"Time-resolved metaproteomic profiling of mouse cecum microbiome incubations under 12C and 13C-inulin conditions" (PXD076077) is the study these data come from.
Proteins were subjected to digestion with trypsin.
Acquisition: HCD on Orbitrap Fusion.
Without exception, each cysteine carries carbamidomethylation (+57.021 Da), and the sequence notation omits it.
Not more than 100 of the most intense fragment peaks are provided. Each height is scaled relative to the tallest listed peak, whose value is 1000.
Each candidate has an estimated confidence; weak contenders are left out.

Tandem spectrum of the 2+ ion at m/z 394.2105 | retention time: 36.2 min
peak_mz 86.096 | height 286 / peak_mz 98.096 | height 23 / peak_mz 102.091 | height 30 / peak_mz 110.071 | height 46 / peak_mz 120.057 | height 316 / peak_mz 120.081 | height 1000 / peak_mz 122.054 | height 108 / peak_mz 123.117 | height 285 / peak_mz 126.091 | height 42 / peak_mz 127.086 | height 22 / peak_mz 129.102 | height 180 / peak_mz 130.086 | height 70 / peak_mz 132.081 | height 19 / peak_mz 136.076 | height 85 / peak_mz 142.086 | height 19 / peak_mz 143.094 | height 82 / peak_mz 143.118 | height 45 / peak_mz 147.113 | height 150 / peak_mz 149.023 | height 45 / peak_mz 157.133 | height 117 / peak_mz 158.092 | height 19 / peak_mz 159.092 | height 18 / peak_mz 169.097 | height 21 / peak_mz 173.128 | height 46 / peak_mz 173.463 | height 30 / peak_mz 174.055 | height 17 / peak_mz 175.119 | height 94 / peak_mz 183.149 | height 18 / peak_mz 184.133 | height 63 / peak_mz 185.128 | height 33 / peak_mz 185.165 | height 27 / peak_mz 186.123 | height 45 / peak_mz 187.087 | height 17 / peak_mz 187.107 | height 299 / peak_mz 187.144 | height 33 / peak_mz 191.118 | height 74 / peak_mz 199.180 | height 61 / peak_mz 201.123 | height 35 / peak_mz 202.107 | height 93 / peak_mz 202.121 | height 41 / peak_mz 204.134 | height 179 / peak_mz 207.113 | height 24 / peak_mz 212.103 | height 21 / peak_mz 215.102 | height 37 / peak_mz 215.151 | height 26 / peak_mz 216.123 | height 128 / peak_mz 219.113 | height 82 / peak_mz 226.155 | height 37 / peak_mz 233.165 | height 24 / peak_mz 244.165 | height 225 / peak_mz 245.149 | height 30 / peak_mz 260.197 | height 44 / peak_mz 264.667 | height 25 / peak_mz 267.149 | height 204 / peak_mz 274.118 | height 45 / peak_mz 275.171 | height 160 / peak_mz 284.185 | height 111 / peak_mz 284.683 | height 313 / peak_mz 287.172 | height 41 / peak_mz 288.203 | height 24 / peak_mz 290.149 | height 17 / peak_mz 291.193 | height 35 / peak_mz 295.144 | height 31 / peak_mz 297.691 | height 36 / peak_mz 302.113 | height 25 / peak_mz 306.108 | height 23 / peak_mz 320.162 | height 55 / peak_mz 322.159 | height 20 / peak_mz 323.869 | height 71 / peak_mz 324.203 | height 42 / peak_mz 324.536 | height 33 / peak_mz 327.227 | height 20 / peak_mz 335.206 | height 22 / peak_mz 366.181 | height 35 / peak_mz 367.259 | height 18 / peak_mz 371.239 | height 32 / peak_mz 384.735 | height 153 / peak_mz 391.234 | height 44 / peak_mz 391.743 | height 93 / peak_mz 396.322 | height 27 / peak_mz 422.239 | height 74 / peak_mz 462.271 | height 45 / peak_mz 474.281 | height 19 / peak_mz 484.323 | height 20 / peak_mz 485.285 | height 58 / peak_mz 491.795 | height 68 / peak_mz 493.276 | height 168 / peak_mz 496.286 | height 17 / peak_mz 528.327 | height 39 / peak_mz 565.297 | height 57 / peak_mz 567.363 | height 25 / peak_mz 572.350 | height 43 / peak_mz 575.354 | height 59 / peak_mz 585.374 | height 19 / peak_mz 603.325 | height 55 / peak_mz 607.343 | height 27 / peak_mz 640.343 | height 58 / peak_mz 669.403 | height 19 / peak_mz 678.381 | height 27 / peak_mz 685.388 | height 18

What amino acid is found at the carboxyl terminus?
Lysine, K.

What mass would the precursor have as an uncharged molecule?
With 1.00728 as the proton mass, (m/z − 1.00728) × 2 = 786.406 Da.

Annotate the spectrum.
imm. F (120.08), y(2)-NH3 (187.11), a(2) (267.15), y(1)-H2O (129.10), y(2) (204.13), y(5) (493.28), y(3) (275.17), y(1) (147.11), y(4) (422.24), y(1)-NH3 (130.09), y(6) (640.34), y(2)-H2O (186.12), b(3) (366.18), b(2) (295.14), internal AFA (290.15)

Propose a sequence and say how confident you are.
FFAFAGK
Confidence: high
Close rivals: none close